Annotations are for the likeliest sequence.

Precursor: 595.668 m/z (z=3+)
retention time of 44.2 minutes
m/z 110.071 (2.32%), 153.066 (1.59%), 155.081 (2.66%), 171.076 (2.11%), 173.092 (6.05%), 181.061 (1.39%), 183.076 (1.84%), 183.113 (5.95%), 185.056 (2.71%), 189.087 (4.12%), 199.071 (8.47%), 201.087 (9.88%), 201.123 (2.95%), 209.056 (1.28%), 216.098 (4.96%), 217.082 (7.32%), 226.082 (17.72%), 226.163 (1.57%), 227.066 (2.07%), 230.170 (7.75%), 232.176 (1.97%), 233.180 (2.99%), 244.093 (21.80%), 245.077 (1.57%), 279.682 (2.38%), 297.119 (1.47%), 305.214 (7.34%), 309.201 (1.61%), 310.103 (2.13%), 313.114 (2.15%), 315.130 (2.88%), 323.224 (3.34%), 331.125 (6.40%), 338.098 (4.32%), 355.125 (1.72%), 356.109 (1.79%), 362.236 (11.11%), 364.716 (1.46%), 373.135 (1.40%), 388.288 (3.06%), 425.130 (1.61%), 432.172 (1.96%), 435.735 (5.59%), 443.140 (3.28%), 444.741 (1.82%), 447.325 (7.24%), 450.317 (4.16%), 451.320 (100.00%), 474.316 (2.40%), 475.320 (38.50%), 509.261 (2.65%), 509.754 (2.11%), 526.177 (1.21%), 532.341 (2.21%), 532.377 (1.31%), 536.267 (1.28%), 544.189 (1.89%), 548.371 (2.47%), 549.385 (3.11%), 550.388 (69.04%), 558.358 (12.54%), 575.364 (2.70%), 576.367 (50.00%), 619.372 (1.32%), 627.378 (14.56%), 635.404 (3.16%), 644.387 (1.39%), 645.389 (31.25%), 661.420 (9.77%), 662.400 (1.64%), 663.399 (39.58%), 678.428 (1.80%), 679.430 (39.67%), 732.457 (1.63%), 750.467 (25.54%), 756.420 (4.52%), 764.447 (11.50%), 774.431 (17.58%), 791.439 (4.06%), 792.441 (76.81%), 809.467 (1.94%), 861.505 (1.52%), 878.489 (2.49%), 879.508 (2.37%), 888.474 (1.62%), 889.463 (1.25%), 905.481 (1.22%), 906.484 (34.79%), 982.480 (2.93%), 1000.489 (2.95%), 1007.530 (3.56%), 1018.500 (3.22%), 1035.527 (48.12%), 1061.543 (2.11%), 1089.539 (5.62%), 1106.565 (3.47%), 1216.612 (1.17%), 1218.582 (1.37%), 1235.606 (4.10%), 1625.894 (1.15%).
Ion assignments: y1+ +K(tmtpro) = 451.320; y1++ = 226.163; y2+ +V = 550.388; y3+ +E = 679.430; y4+ +A = 750.467; y5+ +E = 879.508; b1+ +(tmtpro)-G = 362.236; b2+ +I = 475.320; b3+ +T = 576.367; b4+ +S = 663.399; b5+ +E = 792.441; b6+ +N = 906.484; b7+ +E = 1035.527; b8+ +A = 1106.565; b9+ +E = 1235.606; y2-H2O+ = 532.377; y3-H2O+ = 661.420; y3-NH3+ = 662.400; y4-H2O+ = 732.457; y5-H2O+ = 861.505; b3-H2O+ = 558.358; b4-H2O+ = 645.389; b5-H2O+ = 774.431; b6-H2O+ = 888.474; b6-NH3+ = 889.463; b7-NH3+ = 1018.500; b8-NH3+ = 1089.539; b9-NH3+ = 1218.582; a2+ = 447.325; a3+ = 548.371; a4+ = 635.404; a5+ = 764.447; a6+ = 878.489; a7+ = 1007.530; TS-H2O internal = 171.076; EA-CO internal = 173.092; EA-H2O internal = 183.076; TS internal = 189.087; SE-H2O internal = 199.071; EA internal = 201.087; EN-CO internal = 216.098; SE internal = 217.082; EN-H2O internal = 226.082; EN internal = 244.093; NEA-H2O internal = 297.119; SEN-H2O internal = 313.114; NEA internal = 315.130; SEN internal = 331.125; ENE-H2O internal = 355.125; ENE internal = 373.135; TSEN internal = 432.172; cleaved tag = 305.214
Possible identities:
#1 (tmtpro)-GITSENEAEVK(tmtpro), firm, 99%
PTMs: a TMTpro tag on the N-terminus and a TMTpro tag on K11
Calculated monoisotopic mass: 1783.9813 Da
Source protein: Wolframin ER transmembrane glycoprotein (Wfs1, E9PT53)
Organism: Rattus norvegicus
Neutral mass: 1783.982 Da

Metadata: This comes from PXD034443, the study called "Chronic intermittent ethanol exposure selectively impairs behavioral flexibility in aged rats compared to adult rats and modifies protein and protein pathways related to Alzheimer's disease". Material from Rattus norvegicus was analysed. Sample details: material: hippocampus; time: young adult (8 weeks old at start); tmt mix: ethanol gavage and water gavage rats; fraction: 17. The protein sample was treated with trypsin for digestion. Run on Q Exactive HF.